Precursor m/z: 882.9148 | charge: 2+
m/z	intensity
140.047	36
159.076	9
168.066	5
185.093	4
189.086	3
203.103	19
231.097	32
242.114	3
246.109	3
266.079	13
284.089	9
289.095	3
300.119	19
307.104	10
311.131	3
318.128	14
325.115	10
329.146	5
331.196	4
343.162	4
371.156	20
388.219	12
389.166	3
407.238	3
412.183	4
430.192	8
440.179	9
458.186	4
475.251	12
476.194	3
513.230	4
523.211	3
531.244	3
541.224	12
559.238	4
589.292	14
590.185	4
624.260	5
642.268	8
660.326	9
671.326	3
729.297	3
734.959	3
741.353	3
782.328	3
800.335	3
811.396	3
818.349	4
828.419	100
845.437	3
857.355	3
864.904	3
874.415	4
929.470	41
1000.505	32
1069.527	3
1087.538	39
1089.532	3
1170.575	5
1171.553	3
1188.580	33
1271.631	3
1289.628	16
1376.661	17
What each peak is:
828.419 y9
929.470 y10
1087.538 y12
1188.580 y13
231.097 b2
1000.505 y11
371.156 b4-H2O
203.103 a2
300.119 b3-H2O
1376.661 y15
1289.628 y14
589.292 y6
318.128 b3
475.251 y5
388.219 y4
660.326 y7
159.076 int SA
329.146 int SGPS
1170.575 y13-H2O
331.196 y3
818.349 b9-H2O
458.186 b5-H2O
559.238 b6-H2O
185.093 int PS
389.166 b4
1069.527 y12-H2O
476.194 b5
1271.631 y14-H2O
242.114 int SGP
189.086 int ST
246.109 int SAS
811.396 y9-NH3
1171.553 y13-NH3
Peptide call: TESASTTSATPAANSGPSK (prob. 0.99)
Modified residues: none | Chemical formula: C70H117N21O32 | Calculated mass: 1763.8174 Da | Error: -1.3 ppm | Share of listed intensity explained: 72% | Protein: TOG domain-containing protein (NEMVEDRAFT_v1g183698, A7RZB8) | Residues: 1082-1100

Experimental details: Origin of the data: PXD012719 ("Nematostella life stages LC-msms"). The sample is from Nematostella vectensis. Digestion protease: trypsin. Spectra from Q Exactive, fragmentation method HCD.